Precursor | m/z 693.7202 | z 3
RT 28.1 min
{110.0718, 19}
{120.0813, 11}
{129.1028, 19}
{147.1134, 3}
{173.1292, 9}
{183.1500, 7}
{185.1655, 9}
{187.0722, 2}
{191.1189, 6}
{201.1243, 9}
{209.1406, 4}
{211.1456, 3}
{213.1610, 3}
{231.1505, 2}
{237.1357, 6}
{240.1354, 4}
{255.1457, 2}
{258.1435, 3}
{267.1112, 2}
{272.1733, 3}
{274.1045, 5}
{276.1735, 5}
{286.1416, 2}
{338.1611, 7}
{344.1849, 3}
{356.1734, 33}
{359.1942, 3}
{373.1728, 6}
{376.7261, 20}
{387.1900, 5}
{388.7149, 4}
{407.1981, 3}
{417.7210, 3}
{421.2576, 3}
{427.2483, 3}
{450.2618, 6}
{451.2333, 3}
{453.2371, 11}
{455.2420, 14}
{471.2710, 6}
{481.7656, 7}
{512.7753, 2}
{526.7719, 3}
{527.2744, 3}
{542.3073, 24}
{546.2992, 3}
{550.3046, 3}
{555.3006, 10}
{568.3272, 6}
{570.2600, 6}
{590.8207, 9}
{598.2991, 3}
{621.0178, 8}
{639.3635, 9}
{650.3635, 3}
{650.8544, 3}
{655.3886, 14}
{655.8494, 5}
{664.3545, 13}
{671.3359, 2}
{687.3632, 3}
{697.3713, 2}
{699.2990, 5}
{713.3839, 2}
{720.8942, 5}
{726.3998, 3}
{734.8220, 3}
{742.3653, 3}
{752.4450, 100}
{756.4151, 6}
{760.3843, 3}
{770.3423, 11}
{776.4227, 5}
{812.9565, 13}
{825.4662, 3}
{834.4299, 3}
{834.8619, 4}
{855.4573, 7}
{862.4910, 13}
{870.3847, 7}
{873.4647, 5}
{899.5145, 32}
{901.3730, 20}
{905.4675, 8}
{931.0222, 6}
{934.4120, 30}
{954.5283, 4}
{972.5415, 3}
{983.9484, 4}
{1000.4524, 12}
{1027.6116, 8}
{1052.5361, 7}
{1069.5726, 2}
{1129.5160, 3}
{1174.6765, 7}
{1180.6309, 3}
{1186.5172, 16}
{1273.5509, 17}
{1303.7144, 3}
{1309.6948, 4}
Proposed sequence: AFHVLAHEFKFPIAAQPR - 0.99
Modified residues: none
Formula: C100H147N27O22
Precursor error: +8.3 ppm
Explained intensity: 62%
Bond coverage: 14 of 17
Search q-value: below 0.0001
Measured neutral mass: 2078.139 Da
Order taken from the database: A1-F2, A15-Q16, P17-R18
Ion assignments: y2 272.17; y4 471.27; y5 542.31; y6 655.39; y7 752.45; y7^2+ 376.73; y8 899.51; y8^2+ 450.26; y9 1027.61; y10 1174.68; y11 1303.71; y12^2+ 720.89; y13^2+ 756.42; y14^2+ 812.96; y15^2+ 862.49; y16^2+ 931.02; y16^3+ 621.02; b3 356.17; b4 455.24; b5 568.33; b6 639.36; b7 776.42; b7^2+ 388.71; b8 905.47; b8^2+ 453.24; b9 1052.54; b9^2+ 526.77; b10 1180.63; b10^2+ 590.82; b11^2+ 664.35; y2-NH3 255.15; b3-H2O 338.16; b11-H2O 1309.69; a2 191.12; a4 427.25; internal-PI-CO 183.15; internal-VL-CO 185.17; internal-HV-CO 209.14; internal-PI 211.15; internal-VL 213.16; internal-HV 237.14; internal-HE 267.11; internal-FK 276.17; internal-HVLA 421.26; internal-LAHE 451.23; imm. H 110.07; imm. F 120.08; b9^2+ isotope 527.27
Further peaks fit a co-eluting peptide: ISGEVMAEYMEK, charge 2, m/z 693.82; its peaks: y1 147.11; b2 201.12; b4 387.19; y3 407.20; y4 570.26; y6 770.34; y8 1000.45; y10 1186.52; y11 1273.55

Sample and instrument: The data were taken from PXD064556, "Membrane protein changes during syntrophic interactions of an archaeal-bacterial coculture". The study covers Nitratidesulfovibrio vulgaris str. Hildenborough and Methanococcus maripaludis S2. Conditions of this sample: material: whole cells; medium: CCMA medium, anaerobic, 37 °C; time: stationary phase. Proteolytic enzyme: trypsin. MS instrument: Orbitrap Exploris 480 | fragmentation: HCD.